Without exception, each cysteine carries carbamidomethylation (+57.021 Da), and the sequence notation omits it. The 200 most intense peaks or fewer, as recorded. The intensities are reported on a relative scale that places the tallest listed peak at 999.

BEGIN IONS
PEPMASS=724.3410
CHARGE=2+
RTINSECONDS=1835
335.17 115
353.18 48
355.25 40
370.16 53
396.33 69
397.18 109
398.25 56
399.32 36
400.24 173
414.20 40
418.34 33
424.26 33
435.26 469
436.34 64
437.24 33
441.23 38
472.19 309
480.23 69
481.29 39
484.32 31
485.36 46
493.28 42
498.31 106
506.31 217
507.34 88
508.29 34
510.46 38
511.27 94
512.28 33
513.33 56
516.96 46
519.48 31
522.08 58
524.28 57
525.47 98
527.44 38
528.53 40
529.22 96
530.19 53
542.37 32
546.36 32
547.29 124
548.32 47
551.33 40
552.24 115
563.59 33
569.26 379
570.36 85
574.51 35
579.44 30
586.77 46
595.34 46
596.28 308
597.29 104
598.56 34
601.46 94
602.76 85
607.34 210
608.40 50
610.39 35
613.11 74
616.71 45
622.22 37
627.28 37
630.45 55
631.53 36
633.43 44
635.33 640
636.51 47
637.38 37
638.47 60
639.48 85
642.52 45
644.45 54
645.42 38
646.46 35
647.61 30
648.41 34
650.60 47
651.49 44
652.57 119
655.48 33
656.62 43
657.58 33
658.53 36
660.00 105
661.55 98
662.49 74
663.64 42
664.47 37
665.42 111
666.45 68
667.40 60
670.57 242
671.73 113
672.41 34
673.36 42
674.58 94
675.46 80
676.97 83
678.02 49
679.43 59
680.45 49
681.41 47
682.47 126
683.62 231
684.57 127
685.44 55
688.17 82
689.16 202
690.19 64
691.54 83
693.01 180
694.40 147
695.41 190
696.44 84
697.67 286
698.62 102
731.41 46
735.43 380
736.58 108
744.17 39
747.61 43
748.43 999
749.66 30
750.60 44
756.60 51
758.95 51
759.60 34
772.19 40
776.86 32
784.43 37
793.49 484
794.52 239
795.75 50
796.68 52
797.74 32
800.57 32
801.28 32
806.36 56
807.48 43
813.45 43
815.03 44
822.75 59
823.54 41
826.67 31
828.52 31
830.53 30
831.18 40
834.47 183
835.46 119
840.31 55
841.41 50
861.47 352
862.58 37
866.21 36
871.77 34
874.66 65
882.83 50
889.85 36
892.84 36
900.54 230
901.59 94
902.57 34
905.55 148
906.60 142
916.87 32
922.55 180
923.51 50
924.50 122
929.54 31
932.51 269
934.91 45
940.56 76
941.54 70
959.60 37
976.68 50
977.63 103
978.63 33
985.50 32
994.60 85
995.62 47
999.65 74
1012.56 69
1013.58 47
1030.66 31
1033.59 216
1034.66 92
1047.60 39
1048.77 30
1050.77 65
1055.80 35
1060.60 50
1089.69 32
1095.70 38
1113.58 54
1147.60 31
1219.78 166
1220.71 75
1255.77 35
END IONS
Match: ENGSQAILYHCR
Confidence: 0.99
Competing matches: none
Mods: only the fixed ones
Elemental formula: C60H94N20O20S
Intensity explained: 21%
Cleavages seen: 9 of 11
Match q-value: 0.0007
Precursor neutral mass: 1446.667 Da
Residues whose order the peaks leave open: N2-G3, C11-R12
Marked peaks:
mz,ion
748.43,y5
635.33,y4
569.26,b6-18
861.47,y6
472.19,y3
932.51,y7
335.17,y2
498.31,b5-18
660.00,y11^2
570.36,b6-18 iso1
1113.58,b10
370.16,b4-18
1060.60,y8
636.51,y4 iso1
813.45,b8
862.58,y6 iso1
1147.60,y9

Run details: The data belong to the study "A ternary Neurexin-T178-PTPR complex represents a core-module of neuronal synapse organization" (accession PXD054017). The study's record names Mus musculus and Rattus norvegicus. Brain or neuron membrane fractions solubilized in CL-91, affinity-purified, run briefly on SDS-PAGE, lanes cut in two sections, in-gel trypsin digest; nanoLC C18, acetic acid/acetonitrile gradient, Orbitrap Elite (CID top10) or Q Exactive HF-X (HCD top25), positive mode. Sample details: material: brain membrane fraction; treatment: affinity purification with anti-RTN4R; method: Orbitrap Elite, CID top10. Enzyme: trypsin. MS2 resolution: low (0.5 m/z tolerance).